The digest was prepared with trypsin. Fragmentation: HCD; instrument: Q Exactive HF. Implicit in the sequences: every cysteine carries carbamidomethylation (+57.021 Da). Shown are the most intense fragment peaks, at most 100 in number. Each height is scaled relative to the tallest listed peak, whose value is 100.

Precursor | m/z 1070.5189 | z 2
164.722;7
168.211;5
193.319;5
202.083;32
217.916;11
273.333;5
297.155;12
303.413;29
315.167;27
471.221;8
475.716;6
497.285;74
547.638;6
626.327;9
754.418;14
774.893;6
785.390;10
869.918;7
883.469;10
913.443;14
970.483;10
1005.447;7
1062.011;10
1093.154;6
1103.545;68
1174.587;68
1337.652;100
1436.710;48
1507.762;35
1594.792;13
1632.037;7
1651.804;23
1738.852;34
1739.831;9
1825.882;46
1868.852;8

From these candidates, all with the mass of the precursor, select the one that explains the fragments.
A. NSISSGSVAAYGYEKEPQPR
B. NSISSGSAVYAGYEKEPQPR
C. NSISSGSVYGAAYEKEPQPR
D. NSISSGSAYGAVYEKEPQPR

Candidate B: NSISSGSAVYAGYEKEPQPR. Matching the b and y ions to the spectrum gives 16 for A, 18 for B, 14 for C and 15 for D.

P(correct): 99%
Marked peaks: 202.08 b2, 297.16 b3-H2O, 315.17 b3, 471.22 b5-H2O, 497.29 y4, 626.33 y5, 754.42 y6, 785.39 b9-H2O, 869.92 y16^2, 883.47 y7, 913.44 y17^2, 1062.01 p-NH3^2, 1103.55 y9, 1174.59 y10, 1337.65 y11, 1436.71 y12, 1507.76 y13, 1594.79 y14, 1651.80 y15, 1738.85 y16, 1825.88 y17, 1868.85 b18